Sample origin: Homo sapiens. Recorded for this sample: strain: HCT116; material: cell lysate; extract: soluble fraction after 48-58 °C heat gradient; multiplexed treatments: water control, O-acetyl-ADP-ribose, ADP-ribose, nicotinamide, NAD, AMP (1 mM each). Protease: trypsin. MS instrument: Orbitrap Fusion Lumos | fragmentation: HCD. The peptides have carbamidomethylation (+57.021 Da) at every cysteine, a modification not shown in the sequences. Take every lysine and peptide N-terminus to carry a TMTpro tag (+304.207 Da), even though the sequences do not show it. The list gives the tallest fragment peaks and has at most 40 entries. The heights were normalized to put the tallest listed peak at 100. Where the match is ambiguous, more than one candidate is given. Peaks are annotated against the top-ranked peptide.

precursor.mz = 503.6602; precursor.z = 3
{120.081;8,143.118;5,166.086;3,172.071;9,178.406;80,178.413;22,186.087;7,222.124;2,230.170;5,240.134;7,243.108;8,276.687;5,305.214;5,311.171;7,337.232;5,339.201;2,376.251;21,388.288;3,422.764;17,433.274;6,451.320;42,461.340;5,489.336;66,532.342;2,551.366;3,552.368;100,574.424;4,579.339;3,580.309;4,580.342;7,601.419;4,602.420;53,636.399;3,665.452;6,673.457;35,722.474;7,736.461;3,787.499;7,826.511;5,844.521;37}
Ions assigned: int NG at 172.07, int AN at 186.09, int ANG at 243.11, y2^2 at 276.69, tag ion at 305.21, b1 at 376.25, y1 at 451.32, a2 at 461.34, b2 at 489.34, y2 at 552.37, a3 at 574.42, b3 at 602.42, y3 at 665.45, b4 at 673.46, y4 at 722.47, b5 at 787.50, b6-H2O at 826.51, b6 at 844.52
Assignment: AIIANGITK - 99%
Formula: C56[13C]14H123N13[15N]4O18; Precursor error: +0.3 ppm; Share of listed intensity explained: 68%; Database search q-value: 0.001